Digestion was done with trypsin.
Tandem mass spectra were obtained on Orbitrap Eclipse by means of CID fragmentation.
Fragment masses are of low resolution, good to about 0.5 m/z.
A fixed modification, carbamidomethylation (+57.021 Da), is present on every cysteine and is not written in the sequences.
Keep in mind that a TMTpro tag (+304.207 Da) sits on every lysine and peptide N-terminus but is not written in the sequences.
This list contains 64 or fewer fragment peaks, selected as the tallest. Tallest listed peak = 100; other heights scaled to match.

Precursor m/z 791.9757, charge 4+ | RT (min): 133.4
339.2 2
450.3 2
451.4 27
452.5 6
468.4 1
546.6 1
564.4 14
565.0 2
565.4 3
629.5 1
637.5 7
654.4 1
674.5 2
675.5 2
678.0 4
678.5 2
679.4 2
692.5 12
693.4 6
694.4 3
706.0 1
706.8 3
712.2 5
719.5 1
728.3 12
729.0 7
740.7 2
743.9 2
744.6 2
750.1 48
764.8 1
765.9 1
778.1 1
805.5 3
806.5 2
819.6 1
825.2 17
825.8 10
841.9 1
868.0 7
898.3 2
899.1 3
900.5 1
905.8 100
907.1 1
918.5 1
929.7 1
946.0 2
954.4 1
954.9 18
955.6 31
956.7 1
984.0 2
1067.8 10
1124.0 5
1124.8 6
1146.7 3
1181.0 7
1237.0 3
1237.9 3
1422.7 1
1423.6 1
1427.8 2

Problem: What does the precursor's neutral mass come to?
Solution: It is 3163.874 Da, since (m/z − 1.00728) × 4 gives that value.

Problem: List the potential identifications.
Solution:
#1 YPEDKITPENLPQILLQLK | 0.99

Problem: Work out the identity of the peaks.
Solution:
451.4 → y1+
564.4 → y2+
692.5 → y3+
805.5 → y4+
905.8 → y13++
678.0 → b6++
728.3 → b7++
954.9 → b11++
1067.8 → b13++
1124.0 → b14++
1181.0 → b15++
946.0 → b11-H2O++
452.5 → y1+ isotope
693.4 → y3+ isotope

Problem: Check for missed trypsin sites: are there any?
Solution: 1, C-terminal to K5.

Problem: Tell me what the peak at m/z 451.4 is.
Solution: The signal at m/z 451.4 corresponds to y1+, namely the last residue (K), charge 1+.

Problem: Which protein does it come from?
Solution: Matrin-3 (Matr3, Q8K310), residues 128 to 146; the same sequence is also encoded elsewhere (other genes: 1).